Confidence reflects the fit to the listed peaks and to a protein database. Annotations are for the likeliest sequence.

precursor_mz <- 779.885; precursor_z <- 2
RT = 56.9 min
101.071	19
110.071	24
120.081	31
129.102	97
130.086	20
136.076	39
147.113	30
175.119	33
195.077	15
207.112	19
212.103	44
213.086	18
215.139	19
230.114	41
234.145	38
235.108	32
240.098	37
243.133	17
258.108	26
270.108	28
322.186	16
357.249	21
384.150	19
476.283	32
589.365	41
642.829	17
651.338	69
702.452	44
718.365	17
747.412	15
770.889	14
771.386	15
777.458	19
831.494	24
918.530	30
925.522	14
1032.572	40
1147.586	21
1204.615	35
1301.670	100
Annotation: 1301.670: y12; 651.338: y12++; 702.452: y6; 589.365: y5; 230.114: a2; 1032.572: y9; 240.098: b2-H2O; 1204.615: y11; 175.119: y1; 476.283: y4; 918.530: y8; 270.108: int PGD; 258.108: b2; 831.494: y7; 1147.586: y10; 384.150: int PGDN; 215.139: int TL; 101.071: a1; 243.133: int EI; 642.829: y12-NH3++; 771.386: parent-H2O++ isotope; 770.889: parent-H2O++
Rank 1: QEPGDNSEILSTLR, fairly confident
Modifications: none | Chemical formula: C64H107N19O26 | Calculated mass: 1557.7635 Da | Bond coverage: 10 of 13 | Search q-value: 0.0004 | Observed mass: 1557.755 Da | Residues the ladder does not order: Q1-E2, S11-L13

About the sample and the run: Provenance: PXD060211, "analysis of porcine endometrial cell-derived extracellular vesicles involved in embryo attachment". Taxon: Sus scrofa domesticus. The sample: strain: primary endometrial cells; material: extracellular vesicles from cell culture medium; medium: DMEM without fetal bovine serum. The peptides result from digestion with trypsin. The data come from Q Exactive.